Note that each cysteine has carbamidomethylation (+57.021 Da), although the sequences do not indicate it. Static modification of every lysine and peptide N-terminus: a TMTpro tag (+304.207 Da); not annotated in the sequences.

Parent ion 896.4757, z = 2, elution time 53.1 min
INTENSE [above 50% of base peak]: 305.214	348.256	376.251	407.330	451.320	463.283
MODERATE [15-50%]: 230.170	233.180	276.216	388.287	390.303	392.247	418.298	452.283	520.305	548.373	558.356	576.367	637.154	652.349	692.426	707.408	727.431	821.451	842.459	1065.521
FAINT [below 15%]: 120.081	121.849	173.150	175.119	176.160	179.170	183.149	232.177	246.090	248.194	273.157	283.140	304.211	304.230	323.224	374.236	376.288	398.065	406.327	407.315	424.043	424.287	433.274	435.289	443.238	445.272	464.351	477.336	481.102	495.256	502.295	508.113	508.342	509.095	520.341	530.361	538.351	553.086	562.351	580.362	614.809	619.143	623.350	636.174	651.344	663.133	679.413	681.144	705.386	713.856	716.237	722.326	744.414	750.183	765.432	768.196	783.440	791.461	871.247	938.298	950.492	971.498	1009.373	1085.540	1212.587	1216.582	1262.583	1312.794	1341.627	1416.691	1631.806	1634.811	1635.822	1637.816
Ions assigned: y1 = 451.32 | y2 = 580.36 | y3 = 727.43 | y4 = 842.46 | y5 = 971.50 | y6 = 1085.54 | y7 = 1216.58 | y9 = 1416.69 | b1 = 376.25 | b2 = 463.28 | b3 = 576.37 | b4 = 707.41 | b5 = 821.45 | b6 = 950.49 | b7 = 1065.52 | b8 = 1212.59 | b9 = 1341.63 | y2-18 = 562.35 | b2-18 = 445.27 | b3-18 = 558.36 | a1 = 348.26 | a2 = 435.29 | a3 = 548.37 | a4 = 679.41 | int. MN = 246.09 | immonium F = 120.08 | tag ion = 305.21
Candidate sequences: {"ASLMNEDFEK": 0.99}
Modified residues: only the fixed ones
Formula: C66[13C]14H128N14[15N]4O25S
Calculated monoisotopic mass: 1790.9370 Da
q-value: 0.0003
Neutral mass: 1790.937 Da

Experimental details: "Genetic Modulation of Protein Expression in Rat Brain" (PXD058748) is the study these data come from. The sample analysed here came from Rattus norvegicus. The enzyme used for digestion was trypsin. The peptide ions were fragmented by HCD; the mass spectrometer was Orbitrap Fusion.